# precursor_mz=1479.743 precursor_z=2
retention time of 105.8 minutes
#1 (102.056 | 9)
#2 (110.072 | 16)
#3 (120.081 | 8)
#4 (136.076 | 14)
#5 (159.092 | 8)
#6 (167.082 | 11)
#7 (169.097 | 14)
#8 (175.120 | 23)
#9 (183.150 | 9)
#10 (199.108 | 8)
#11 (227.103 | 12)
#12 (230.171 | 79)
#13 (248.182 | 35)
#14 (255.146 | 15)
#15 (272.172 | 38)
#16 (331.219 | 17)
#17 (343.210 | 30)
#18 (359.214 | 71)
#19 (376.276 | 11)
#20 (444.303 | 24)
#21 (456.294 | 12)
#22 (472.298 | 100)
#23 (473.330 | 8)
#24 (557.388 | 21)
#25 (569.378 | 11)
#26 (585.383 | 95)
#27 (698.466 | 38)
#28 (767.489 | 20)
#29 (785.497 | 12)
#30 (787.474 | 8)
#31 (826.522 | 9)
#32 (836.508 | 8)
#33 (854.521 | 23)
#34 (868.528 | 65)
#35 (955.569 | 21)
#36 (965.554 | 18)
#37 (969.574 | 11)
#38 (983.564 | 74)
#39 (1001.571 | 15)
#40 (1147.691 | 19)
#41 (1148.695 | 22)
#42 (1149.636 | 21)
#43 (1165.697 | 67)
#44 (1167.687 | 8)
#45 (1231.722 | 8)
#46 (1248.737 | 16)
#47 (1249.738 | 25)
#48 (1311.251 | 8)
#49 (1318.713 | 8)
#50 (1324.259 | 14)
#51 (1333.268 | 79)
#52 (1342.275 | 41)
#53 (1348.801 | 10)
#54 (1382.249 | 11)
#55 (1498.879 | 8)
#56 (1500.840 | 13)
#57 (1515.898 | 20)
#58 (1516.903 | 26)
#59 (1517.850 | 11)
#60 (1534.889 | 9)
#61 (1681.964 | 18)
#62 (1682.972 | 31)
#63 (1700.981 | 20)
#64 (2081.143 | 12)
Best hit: (tmt)-ELILSS(ph)EPS(ph)PAVT(ph)PVTPTTLIAPR
Probability correct: 0.75
Other possibilities: none
Annotated peaks:
472.298	b2
585.383	b3
230.171	intact tag
983.564	b7-H3PO4
359.214	b1
1165.697	y11
868.528	y8
272.172	y2
698.466	b4
343.210	y3
1516.903	y15-H3PO4 13C
444.303	a2
175.120	y1
854.521	b6-H3PO4
1148.695	y11-H2O 13C
557.388	a3
767.489	b5-H2O
1515.898	y15-H3PO4
1147.691	y11-H2O
331.219	a1
1248.737	y12-H3PO4
255.146	y2-NH3
169.097	internal-PA
785.497	b5
456.294	y4
227.103	internal-EP
969.574	y9
569.378	y5
102.056	immonium E
199.108	internal-TP

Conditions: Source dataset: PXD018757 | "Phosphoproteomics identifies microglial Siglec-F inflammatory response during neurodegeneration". The biological material was derived from Mus musculus. Phosphoproteomics of mouse models of neurodegeneration (CK-p25, 5XFAD, Tau P301S) in hippocampus and cortex, compared with wild-type or control mice. TMT-multiplexed peptides were enriched for phosphotyrosine, MAPK/CDK substrate motifs or global phosphopeptides. Urea lysis, trypsin digestion, TMT 6/10-plex labelling, pTyr IP plus IMAC, pSer/pThr motif IP, high-pH fractionation, Fe-NTA; nanoLC-MS/MS on Q Exactive Plus/HF-X Orbitrap, HCD. Sample conditions: method: TMT labelled, phosphopeptide enrichment, LC-MS/MS. The protease used was trypsin. The peptide ions were fragmented by HCD.